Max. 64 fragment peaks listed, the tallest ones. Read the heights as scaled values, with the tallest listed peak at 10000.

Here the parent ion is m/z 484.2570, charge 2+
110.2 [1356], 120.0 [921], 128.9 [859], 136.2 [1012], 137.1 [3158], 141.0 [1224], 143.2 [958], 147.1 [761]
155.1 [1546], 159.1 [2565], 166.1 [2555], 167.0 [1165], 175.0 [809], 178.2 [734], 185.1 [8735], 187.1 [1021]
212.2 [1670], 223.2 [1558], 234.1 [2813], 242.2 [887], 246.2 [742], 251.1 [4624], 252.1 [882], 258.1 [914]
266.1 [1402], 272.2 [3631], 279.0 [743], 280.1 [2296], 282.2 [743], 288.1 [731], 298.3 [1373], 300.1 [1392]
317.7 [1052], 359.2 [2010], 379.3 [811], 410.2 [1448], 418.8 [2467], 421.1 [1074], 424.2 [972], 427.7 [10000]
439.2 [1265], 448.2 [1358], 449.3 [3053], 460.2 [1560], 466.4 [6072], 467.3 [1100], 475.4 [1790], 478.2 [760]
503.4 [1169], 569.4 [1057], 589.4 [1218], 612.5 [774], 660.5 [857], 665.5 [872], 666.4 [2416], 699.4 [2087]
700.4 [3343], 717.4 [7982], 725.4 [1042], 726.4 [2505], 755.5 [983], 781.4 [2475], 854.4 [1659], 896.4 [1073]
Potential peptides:
1. IHQETFGK[Label:13C(6)15N(2)]: 99%
Chemical formula: C37[13C]6H66N10[15N]2O13; Calculated monoisotopic mass: 966.5014 Da; Precursor error: -2.0 ppm; Backbone bonds with an ion: 7 of 7; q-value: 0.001; Source protein: Splicing factor 3B subunit 3 (SF3B3, Q15393); Species: Homo sapiens; Stretches of unproven order: none
Fragment annotation: 120.0 -> imm F, 137.1 -> y1-H2O, 155.1 -> y1, 212.2 -> y2, 223.2 -> a2, 251.1 -> b2, 359.2 -> y3, 379.3 -> b3, 427.7 -> y7^2, 460.2 -> y4, 475.4 -> p-H2O^2, 589.4 -> y5, 699.4 -> y6-H2O, 717.4 -> y6, 854.4 -> y7

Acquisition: Sample organism: Homo sapiens. Sample details: strain: HEK293 Flp-In T-REx; material: whole cell lysate; medium: SILAC DMEM high glucose with 10% dialyzed FBS; time: 72 h after siRNA transfection; silac mix: TRABD siRNA versus non-targeting siRNA. Digested with trypsin. Spectra from Orbitrap Ascend, fragmentation method HCD. Low-resolution MS/MS; allow 0.5 m/z on fragment masses.